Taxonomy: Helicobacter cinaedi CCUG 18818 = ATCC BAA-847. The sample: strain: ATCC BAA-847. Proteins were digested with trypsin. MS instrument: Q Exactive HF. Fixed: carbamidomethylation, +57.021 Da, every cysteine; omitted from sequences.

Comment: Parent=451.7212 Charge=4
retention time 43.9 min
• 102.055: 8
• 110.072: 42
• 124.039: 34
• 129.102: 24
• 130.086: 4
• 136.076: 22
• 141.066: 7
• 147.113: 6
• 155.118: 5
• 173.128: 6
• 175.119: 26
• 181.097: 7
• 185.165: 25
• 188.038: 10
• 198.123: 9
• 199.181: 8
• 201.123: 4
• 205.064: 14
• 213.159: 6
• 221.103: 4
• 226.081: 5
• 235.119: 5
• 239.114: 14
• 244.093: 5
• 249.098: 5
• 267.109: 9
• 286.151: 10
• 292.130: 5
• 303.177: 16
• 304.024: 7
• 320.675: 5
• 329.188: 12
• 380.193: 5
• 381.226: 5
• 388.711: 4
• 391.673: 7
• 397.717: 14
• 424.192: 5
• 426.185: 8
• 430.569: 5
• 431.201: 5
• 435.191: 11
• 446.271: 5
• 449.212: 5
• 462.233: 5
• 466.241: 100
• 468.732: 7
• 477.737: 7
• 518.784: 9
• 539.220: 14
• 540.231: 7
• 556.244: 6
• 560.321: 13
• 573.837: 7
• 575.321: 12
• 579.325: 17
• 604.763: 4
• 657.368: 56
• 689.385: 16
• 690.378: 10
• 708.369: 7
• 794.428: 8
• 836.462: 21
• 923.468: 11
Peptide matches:
  HTNADKDSINEIYQR: confident
Modifications: none | Chemical formula: C75H118N24O28 | Calculated monoisotopic mass: 1802.8547 Da | Error: +0.5 ppm | Share of listed intensity explained: 44% | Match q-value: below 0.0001 | From protein: 4Fe-4S binding domain protein (HCBAA847_0620, A0AAI8MI12) | Residues: 299-313 | Neutral mass: 1802.856 Da | Order not fixed by the main ion series: H1-T2, N3-A4, K6-D7, I9-N10
Fragment matches:
• 102.055: 8 "immonium E"
• 110.072: 42 "immonium H"
• 124.039: 34 "n/a"
• 129.102: 24 "n/a"
• 130.086: 4 "n/a"
• 136.076: 22 "immonium Y"
• 141.066: 7 "n/a"
• 147.113: 6 "n/a"
• 155.118: 5 "n/a"
• 173.128: 6 "int SI-CO"
• 175.119: 26 "y1"
• 181.097: 7 "n/a"
• 185.165: 25 "n/a"
• 188.038: 10 "n/a"
• 198.123: 9 "n/a"
• 199.181: 8 "n/a"
• 201.123: 4 "int SI"
• 205.064: 14 "n/a"
• 213.159: 6 "n/a"
• 221.103: 4 "b2-H2O"
• 226.081: 5 "int NE-H2O"
• 235.119: 5 "n/a"
• 239.114: 14 "b2"
• 244.093: 5 "int NE"
• 249.098: 5 "n/a"
• 267.109: 9 "n/a"
• 286.151: 10 "y2-NH3"
• 292.130: 5 "int YQ"
• 303.177: 16 "y2"
• 304.024: 7 "n/a"
• 320.675: 5 "n/a"
• 329.188: 12 "n/a"
• 380.193: 5 "n/a"
• 381.226: 5 "n/a"
• 388.711: 4 "n/a"
• 391.673: 7 "b7^2"
• 397.717: 14 "n/a"
• 424.192: 5 "b4"
• 426.185: 8 "b8-H2O^2"
• 430.569: 5 "n/a"
• 431.201: 5 "n/a"
• 435.191: 11 "b8^2"
• 446.271: 5 "n/a"
• 449.212: 5 "y3-NH3"
• 462.233: 5 "n/a"
• 466.241: 100 "y3"
• 468.732: 7 "n/a"
• 477.737: 7 "n/a"
• 518.784: 9 "n/a"
• 539.220: 14 "b5"
• 540.231: 7 "n/a"
• 556.244: 6 "n/a"
• 560.321: 13 "n/a"
• 573.837: 7 "n/a"
• 575.321: 12 "n/a"
• 579.325: 17 "y4"
• 604.763: 4 "b11-NH3^2"
• 657.368: 56 "n/a"
• 689.385: 16 "n/a"
• 690.378: 10 "n/a"
• 708.369: 7 "y5"
• 794.428: 8 "n/a"
• 836.462: 21 "n/a"
• 923.468: 11 "n/a"
Looks chimeric with: GM(ox)IIEHPNSAIR [z=3] - b2 205.064, y4 446.271, y6 657.368, y7 794.428, y8 923.468